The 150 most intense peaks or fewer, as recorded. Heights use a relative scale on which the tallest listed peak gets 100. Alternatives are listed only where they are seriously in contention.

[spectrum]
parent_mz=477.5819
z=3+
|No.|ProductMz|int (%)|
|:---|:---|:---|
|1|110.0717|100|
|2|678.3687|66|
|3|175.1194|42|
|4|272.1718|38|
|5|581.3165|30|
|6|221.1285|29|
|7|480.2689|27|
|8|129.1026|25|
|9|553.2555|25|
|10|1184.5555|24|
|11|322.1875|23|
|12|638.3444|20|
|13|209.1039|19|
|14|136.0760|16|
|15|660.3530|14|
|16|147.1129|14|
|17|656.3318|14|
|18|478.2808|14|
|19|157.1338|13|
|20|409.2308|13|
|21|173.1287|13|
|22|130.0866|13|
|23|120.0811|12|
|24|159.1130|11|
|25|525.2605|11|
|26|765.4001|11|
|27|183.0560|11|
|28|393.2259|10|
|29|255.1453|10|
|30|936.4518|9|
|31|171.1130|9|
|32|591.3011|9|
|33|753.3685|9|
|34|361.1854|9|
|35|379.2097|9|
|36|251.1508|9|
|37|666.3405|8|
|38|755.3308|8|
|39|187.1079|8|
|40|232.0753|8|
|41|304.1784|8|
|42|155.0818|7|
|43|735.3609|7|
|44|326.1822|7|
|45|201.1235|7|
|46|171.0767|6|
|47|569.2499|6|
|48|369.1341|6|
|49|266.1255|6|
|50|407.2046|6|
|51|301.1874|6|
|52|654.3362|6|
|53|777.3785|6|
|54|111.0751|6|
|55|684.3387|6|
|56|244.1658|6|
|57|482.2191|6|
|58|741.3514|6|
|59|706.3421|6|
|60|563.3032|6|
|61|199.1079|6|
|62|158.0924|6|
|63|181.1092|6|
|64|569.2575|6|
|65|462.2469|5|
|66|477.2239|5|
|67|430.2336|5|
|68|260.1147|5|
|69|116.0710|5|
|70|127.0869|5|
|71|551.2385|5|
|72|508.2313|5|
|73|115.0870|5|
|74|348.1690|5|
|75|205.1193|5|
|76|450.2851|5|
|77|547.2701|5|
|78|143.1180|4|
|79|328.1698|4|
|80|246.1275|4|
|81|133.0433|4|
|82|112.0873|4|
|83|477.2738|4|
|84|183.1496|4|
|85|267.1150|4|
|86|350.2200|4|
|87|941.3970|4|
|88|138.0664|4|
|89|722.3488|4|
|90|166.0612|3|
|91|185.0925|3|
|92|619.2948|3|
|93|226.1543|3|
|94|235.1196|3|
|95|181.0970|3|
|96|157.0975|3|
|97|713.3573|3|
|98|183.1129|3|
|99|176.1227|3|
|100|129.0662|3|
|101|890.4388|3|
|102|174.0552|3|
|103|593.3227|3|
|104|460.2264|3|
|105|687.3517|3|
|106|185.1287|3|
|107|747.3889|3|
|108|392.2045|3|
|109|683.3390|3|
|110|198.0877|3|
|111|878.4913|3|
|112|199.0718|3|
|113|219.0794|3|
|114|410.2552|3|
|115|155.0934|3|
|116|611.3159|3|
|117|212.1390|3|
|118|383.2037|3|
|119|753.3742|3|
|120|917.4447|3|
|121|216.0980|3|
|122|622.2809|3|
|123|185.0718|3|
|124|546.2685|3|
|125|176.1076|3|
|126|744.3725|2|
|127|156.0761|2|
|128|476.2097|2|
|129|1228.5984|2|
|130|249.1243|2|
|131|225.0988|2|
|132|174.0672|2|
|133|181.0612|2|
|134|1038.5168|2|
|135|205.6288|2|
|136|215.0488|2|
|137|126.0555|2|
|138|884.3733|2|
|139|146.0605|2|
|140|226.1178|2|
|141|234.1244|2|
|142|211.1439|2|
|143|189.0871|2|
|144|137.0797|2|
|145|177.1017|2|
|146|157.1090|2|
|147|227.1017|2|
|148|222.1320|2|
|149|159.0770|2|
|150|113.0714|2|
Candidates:
1. ALHAC[Carbamidomethyl]LSPTAHPR	high
Molecular formula: C61H99N21O17S
Monoisotopic mass: 1429.7249 Da
Precursor error: -0.7 ppm
Matched intensity: 55%
Bonds covered: 11 of 12
Measured neutral mass: 1429.724 Da
Matched peaks: 175.1194 [y1] | 272.1718 [y2] | 409.2308 [y3] | 205.1193 [y3^2] | 480.2689 [y4] | 581.3165 [y5] | 678.3687 [y6] | 765.4001 [y7] | 383.2037 [y7^2] | 878.4913 [y8] | 1038.5168 [y9] | 185.1287 [b2] | 322.1875 [b3] | 393.2259 [b4] | 553.2555 [b5] | 666.3405 [b6] | 753.3685 [b7] | 157.1090 [y1-H2O] | 158.0924 [y1-NH3] | 255.1453 [y2-NH3] | 392.2045 [y3-NH3] | 563.3032 [y5-H2O] | 660.3530 [y6-H2O] | 747.3889 [y7-H2O] | 1228.5984 [y11-H2O] | 304.1784 [b3-H2O] | 735.3609 [b7-H2O] | 157.1338 [a2] | 525.2605 [a5] | 638.3444 [a6] | 157.0975 [internal-SP-CO] | 171.1130 [internal-PT-CO] | 173.1287 [internal-LS-CO] | 181.0970 [internal-PT-H2O] | 181.1092 [internal-HA-CO] | 183.1129 [internal-LS-H2O] | 185.0925 [internal-SP] | 199.1079 [internal-PT] | 201.1235 [internal-LS] | 209.1039 [internal-HA] | 232.0753 [internal-AC[Carbamidomethyl]] | 235.1196 [internal-HP] | 251.1508 [internal-LH] | 369.1341 [internal-HAC[Carbamidomethyl]] | 407.2046 [internal-PTAH] | 482.2191 [internal-LHAC[Carbamidomethyl]] | 110.0717 [imm H] | 112.0873 [imm R-NH3] | 133.0433 [imm C(cam)] | 111.0751 [imm H iso1] | 176.1227 [y1 iso1]

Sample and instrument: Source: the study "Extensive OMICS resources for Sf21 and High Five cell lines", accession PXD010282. Organisms in this study: Spodoptera frugiperda and Trichoplusia ni. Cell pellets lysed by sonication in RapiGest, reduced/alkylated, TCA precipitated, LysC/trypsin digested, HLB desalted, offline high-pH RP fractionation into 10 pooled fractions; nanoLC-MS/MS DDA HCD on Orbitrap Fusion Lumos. The proteins had been digested by trypsin. Processing: isotope clusters collapsed and converted to charge 1; other peaks left as measured.